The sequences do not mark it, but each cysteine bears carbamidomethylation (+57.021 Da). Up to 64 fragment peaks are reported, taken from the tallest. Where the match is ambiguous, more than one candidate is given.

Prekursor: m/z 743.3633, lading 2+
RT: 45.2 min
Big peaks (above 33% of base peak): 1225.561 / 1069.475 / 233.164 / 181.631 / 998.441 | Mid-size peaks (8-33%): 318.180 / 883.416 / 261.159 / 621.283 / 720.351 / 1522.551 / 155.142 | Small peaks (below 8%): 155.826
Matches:
* FIGVADYVSEETR (99%)
Mods: none; Elemental formula: C66H100N16O23; Calculated mass: 1484.7147 Da; Precursor error: -1.8 ppm; Share of listed intensity explained: 82%; Bonds covered: 7 of 12; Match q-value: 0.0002; From protein: Endoplasmic oxidoreductin-1 (ERO1, Q03103); Location: 541-553; Species: Saccharomyces cerevisiae; Residues the ladder does not order: F1-I2, S9-R13
Explained peaks:
- y5, 621.283
- y6, 720.351
- y7, 883.416
- y8, 998.441
- y9, 1069.475
- y11, 1225.561
- b2, 261.159
- b3, 318.180
- a2, 233.164

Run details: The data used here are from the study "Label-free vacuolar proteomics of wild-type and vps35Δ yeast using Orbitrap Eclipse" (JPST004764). The sample was taken from Saccharomyces cerevisiae. Recorded for this sample: strain: BY4741; material: isolated vacuoles; genotype: wild type; time: stationary phase. The protease used was trypsin. Run on Orbitrap Eclipse, fragmented with HCD.